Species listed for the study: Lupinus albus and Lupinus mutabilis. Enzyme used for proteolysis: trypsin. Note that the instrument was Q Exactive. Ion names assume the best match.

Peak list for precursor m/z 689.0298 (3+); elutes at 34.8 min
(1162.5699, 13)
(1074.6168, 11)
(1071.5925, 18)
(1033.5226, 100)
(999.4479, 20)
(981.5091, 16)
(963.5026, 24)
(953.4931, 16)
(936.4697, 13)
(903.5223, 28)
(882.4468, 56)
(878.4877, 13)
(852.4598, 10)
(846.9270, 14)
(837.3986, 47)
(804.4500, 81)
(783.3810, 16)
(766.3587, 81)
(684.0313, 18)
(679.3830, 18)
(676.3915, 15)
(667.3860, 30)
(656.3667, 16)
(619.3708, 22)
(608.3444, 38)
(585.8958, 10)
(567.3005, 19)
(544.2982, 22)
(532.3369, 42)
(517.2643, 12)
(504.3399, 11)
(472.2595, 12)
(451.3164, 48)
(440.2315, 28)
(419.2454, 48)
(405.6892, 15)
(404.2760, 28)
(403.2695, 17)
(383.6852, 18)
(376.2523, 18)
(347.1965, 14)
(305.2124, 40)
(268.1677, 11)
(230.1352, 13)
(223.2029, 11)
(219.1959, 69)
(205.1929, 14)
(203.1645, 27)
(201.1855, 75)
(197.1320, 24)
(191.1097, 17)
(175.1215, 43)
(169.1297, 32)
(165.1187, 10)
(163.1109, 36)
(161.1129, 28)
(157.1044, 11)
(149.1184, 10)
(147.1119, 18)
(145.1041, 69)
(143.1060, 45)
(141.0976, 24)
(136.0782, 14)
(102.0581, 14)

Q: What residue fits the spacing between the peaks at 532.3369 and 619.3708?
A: The observed gap, 87.0339, agrees with the residue mass of serine (S), 87.0320.

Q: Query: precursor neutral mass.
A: The expression (m/z − 1.00728) × 3 evaluates to 2064.068 Da.

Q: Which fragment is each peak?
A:
- y1, 175.12
- y3, 440.23
- y6, 766.36
- y6++, 383.69
- y7, 837.40
- y8, 936.47
- y9, 1033.52
- y9++, 517.26
- y10, 1162.57
- b2, 532.34
- b3, 619.37
- b4, 676.39
- b5, 804.45
- b6, 903.52
- a2, 504.34
- internal-PVA, 268.17
- intact tag, 305.21

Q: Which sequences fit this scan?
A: (itraq8)-NISGQVEPVAPNDQHR
Certainty: 99%
Other contenders: none in contention

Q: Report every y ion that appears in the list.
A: y1, y3, y6, y7, y8, y9 and y10.

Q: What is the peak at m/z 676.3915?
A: At m/z 676.3915 the ion is b4, which denotes the first 4 residues (NISG), charge 1+.

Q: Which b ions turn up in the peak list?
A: b2, b3, b4, b5 and b6.

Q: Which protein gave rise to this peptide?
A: Putative PH domain-containing protein (Lalb_Chr05g0228971, A0A6A4QLC3, Lupinus albus), residues 93 to 108 (shared; other genes: 1).